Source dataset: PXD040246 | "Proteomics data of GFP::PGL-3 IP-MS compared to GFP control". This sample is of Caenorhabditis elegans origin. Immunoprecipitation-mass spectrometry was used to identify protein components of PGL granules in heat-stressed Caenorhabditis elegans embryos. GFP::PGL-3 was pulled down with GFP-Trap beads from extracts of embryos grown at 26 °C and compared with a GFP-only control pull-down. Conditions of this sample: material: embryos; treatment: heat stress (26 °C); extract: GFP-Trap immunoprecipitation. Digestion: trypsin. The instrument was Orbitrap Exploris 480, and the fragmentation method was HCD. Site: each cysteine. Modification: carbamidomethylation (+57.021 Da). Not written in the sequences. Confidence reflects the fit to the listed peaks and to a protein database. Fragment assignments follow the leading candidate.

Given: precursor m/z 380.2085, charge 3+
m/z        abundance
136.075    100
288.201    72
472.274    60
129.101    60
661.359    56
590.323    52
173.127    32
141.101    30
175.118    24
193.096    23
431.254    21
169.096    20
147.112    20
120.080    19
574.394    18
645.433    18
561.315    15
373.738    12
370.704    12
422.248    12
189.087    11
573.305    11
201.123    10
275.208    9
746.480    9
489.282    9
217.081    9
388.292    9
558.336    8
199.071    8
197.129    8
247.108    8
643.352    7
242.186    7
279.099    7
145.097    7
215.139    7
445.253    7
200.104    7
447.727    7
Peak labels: 147.112 y(1); 275.208 y(2); 388.292 y(3); 574.394 y(5); 645.433 y(6); 746.480 y(7); 373.738 y(7)++; 431.254 y(8)++; 129.101 y(1)-H2O; 422.248 y(8)-H2O++; 136.075 Imm-Y
Possible identities: {"GGYDTASVLKK": "confident"}
Molecular formula: C50H83N13O17
Precursor error: +0.6 ppm
Matched intensity: 34%
Organism: Caenorhabditis elegans
Measured neutral mass: 1137.604 Da